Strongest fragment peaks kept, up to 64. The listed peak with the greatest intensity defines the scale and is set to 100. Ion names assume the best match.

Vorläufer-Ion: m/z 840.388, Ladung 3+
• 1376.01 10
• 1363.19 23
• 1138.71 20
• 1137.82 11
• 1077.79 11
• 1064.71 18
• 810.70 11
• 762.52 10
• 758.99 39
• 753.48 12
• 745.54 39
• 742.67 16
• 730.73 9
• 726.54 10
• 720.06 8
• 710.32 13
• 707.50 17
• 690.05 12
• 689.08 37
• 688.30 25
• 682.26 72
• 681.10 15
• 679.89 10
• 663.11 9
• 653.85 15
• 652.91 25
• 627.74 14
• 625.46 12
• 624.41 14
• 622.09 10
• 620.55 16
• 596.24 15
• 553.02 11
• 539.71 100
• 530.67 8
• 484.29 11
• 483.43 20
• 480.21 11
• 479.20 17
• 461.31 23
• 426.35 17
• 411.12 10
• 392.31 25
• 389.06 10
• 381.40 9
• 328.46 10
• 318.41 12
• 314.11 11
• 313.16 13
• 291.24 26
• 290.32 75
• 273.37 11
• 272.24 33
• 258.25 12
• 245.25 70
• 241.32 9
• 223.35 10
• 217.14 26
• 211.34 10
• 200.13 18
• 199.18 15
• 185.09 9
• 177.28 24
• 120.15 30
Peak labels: y2 at 272.24, y4 at 483.43, y5 at 620.55, y6 at 707.50, y9 at 1077.79, y9++ at 539.71, y10++ at 596.24, y11++ at 652.91, y14++ at 810.70, y17+++ at 681.10, y19++ at 1137.82, y19+++ at 758.99, b2 at 245.25, b3 at 392.31, b4 at 479.20, b4-H2O at 461.31, b5-H2O at 624.41, a2 at 217.14, Imm-F at 120.15
Best match: DEFSYQEMIANLPLC[Carbamidomethyl]SHPNPR via the M+1 peak [65%]; DEFSYQEMIAN[Deamidated]LPLC[Carbamidomethyl]SHPNPR [10%]; DEFSYQ[Deamidated]EMIANLPLC[Carbamidomethyl]SHPNPR [5%]
Protein: Spermidine synthase (Srm, Q64674) | Residues: 75-95 | Protein's organism: Mus musculus

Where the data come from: Sample source (organism): Mus musculus. Sample conditions: material: retina; genotype: RhoP23H/WT heterozygous; health: retinitis pigmentosa model (autosomal dominant). For digestion, trypsin was used. The peptide ions were fragmented by HCD; the mass spectrometer was Orbitrap Fusion Lumos. Fragments were measured at unit resolution, so match them within 0.5 m/z.